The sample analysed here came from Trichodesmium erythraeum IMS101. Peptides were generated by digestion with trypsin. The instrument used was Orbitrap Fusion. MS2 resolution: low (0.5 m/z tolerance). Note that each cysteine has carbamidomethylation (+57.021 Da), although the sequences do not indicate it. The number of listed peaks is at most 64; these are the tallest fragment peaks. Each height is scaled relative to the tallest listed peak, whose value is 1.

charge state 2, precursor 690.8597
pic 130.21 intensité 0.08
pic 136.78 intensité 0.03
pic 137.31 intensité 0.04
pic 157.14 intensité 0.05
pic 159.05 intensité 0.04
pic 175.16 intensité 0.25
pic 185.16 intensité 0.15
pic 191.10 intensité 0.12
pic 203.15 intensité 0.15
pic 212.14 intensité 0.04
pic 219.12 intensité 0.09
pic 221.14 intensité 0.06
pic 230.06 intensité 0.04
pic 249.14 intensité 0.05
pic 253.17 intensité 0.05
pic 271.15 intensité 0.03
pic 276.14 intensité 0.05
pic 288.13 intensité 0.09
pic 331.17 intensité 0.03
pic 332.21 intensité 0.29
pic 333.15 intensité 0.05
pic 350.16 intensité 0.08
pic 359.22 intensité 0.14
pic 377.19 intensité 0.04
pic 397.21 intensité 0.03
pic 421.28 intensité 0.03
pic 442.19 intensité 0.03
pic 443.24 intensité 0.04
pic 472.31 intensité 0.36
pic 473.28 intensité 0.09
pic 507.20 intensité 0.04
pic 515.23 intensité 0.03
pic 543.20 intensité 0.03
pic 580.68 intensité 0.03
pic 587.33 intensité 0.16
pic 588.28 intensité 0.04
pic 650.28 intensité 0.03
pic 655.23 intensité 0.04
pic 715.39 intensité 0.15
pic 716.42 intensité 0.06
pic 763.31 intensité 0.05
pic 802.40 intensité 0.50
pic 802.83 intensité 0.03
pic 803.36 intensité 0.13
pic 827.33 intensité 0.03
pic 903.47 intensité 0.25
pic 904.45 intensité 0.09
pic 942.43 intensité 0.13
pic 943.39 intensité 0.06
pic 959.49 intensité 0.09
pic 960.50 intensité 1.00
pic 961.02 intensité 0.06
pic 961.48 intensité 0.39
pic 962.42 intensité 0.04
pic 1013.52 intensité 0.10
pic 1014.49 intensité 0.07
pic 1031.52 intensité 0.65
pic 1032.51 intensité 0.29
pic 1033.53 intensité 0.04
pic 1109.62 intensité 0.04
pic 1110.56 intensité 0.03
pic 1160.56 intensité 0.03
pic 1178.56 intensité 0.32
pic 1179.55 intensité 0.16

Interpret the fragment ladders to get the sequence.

Precursor (2+) at m/z 690.8597: neutral mass 1379.705 Da.

y ladder from the C-terminus, baseline water + proton = 19.018:
y2 288.13: +269.11 = possibly L/I + R (order not shown)
y3 359.22: +71.09 = A
y4 472.31: +113.09 = L/I
y5 587.33: +115.02 = D
y6 715.39: +128.06 = K/Q
y7 802.40: +87.01 = S
y8 903.47: +101.07 = T
y9 960.50: +57.03 = G
y10 1031.52: +71.02 = A
y11 1178.56: +147.04 = F
The whole peptide (MH+) lies 202.15 above the last y ion, matching possibly A + M, or D + S, or T + T (order not shown)

Reading from the N-terminal end, the b series starts at a proton (1.007):
b2 203.15: +202.14 = possibly A + M, or D + S, or T + T (order not shown)
b3 350.16: +147.01 = F
b4 421.28: +71.12 = A

From these steps alone: [202.14 Da]FAGTS(K/Q)DLA[269.11 Da]. Mass does not tell L from I, so L stands for either.

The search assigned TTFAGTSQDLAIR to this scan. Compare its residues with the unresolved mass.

The gap of 202.14 is TT, calculated 202.095.
The gap of 269.11 is IR, calculated 269.185.
The peptide's calculated mass is 1379.704 Da.

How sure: firm, 99%
Peak labels:
  157.14 y1-H2O
  175.16 y1 or a2
  185.16 b2-H2O
  203.15 b2
  271.15 y2-NH3
  288.13 y2
  332.21 b3-H2O
  350.16 b3
  359.22 y3
  421.28 b4
  472.31 y4
  473.28 y4 M+1
  587.33 y5
  588.28 y5 M+1
  715.39 y6
  716.42 y6 M+1
  802.40 y7
  903.47 y8
  904.45 y8 M+1
  942.43 y9-H2O
  960.50 y9
  1013.52 y10-H2O
  1031.52 y10
  1032.51 y10 M+1
  1160.56 y11-H2O
  1178.56 y11
  1179.55 y11 M+1